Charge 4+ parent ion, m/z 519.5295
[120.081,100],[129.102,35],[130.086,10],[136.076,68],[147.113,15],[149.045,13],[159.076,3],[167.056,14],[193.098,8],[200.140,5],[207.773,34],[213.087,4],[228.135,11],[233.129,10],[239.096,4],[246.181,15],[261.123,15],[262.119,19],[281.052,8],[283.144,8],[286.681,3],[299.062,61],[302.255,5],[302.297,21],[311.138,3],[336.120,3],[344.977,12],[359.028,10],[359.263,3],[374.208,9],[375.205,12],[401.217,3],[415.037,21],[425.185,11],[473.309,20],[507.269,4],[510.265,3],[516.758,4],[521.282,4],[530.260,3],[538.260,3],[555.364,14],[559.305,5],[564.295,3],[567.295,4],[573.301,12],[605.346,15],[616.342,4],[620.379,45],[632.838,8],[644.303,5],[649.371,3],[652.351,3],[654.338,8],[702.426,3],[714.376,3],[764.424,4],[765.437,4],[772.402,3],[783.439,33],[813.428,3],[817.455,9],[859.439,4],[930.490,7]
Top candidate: GTKNENKPYLFYFNIVK [near certain, 99%]
Chemical formula: C99H147N23O26
Monoisotopic mass: 2074.0888 Da
Bond coverage: 13 of 16
Source protein: Choline transporter-like protein 2 (SLC44A2, Q8IWA5)
Protein positions: 78-94
Organism: Homo sapiens
Precursor neutral mass: 2074.089 Da
Fragment assignments:
[120.081,100] = imm F,[129.102,35] = y1-H2O,[130.086,10] = y1-NH3,[136.076,68] = imm Y,[147.113,15] = y1,[149.045,13] = n/a,[159.076,3] = b2,[167.056,14] = n/a,[193.098,8] = n/a,[200.140,5] = internal NI-CO,[207.773,34] = n/a,[213.087,4] = n/a,[228.135,11] = internal NI,[233.129,10] = internal PY-CO,[239.096,4] = n/a,[246.181,15] = y2,[261.123,15] = internal PY,[262.119,19] = internal FN,[281.052,8] = n/a,[283.144,8] = internal FY-CO,[286.681,3] = n/a,[299.062,61] = n/a,[302.255,5] = n/a,[302.297,21] = n/a,[311.138,3] = internal FY,[336.120,3] = n/a,[344.977,12] = n/a,[359.028,10] = n/a,[359.263,3] = y3,[374.208,9] = internal PYL,[375.205,12] = internal FNI,[401.217,3] = b4,[415.037,21] = n/a,[425.185,11] = internal YFN,[473.309,20] = y4,[507.269,4] = n/a,[510.265,3] = n/a,[516.758,4] = b9++,[521.282,4] = n/a,[530.260,3] = b5,[538.260,3] = n/a,[555.364,14] = n/a,[559.305,5] = n/a,[564.295,3] = b10-H2O++,[567.295,4] = n/a,[573.301,12] = b10++,[605.346,15] = n/a,[616.342,4] = n/a,[620.379,45] = y5,[632.838,8] = n/a,[644.303,5] = b6,[649.371,3] = n/a,[652.351,3] = y10++,[654.338,8] = n/a,[702.426,3] = n/a,[714.376,3] = n/a,[764.424,4] = n/a,[765.437,4] = n/a,[772.402,3] = b7,[783.439,33] = y6,[813.428,3] = n/a,[817.455,9] = n/a,[859.439,4] = n/a,[930.490,7] = n/a
Likely co-fragmented peptide: GYDFPAVLR (2+), giving b3 336.120, y5 555.364, y6 702.426, y7 817.455

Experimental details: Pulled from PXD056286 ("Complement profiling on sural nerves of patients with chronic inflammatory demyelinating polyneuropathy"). The sample analysed here came from Homo sapiens. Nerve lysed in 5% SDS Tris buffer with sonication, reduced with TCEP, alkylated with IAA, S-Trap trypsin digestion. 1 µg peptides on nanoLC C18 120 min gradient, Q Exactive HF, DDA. Conditions of this sample: material: sural nerve. The digestion used trypsin. How were the spectra acquired? On Q Exactive HF, using HCD.